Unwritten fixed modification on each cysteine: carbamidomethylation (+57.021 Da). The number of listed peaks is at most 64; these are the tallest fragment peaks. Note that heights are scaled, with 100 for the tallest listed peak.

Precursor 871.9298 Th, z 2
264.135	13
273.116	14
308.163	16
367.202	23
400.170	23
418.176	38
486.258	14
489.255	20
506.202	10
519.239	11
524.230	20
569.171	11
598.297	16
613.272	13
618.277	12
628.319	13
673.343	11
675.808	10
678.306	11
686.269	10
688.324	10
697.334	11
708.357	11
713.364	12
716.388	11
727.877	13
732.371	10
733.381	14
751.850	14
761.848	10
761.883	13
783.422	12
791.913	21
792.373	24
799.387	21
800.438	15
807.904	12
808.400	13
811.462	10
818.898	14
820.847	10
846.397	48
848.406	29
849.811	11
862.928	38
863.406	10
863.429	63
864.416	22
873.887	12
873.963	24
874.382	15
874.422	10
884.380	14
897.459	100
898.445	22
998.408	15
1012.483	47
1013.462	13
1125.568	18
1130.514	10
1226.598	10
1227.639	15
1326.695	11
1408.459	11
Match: CKEVTIDNRPYYGK (99%)
PTMs: only the fixed ones
Molecular formula: C76H119N21O24S
Error: -0.4 ppm
Share of listed intensity explained: 43%
Order not shown by the fragments: R9-Y11, Y12-K14
Fragment annotation:
367.20 → y(3)
400.17 → b(3)-H2O
418.18 → b(3)
598.30 → b(10)-H2O^2
713.36 → b(6)-H2O
727.88 → y(12)^2
761.85 → b(12)-NH3^2
783.42 → y(6)
791.91 → y(13)^2
846.40 → b(7)
862.93 → parent-H2O^2
863.41 → parent-NH3^2
863.43 → parent-H2O^2+i
897.46 → y(7)
1012.48 → y(8)
1125.57 → y(9)
1226.60 → y(10)

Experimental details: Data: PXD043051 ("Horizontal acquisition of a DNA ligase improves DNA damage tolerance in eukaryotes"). Origin (species): Adineta vaga. Experimental condition: material: whole animal soluble protein extract. Protease for the digest: trypsin. These spectra were measured on timsTOF Pro.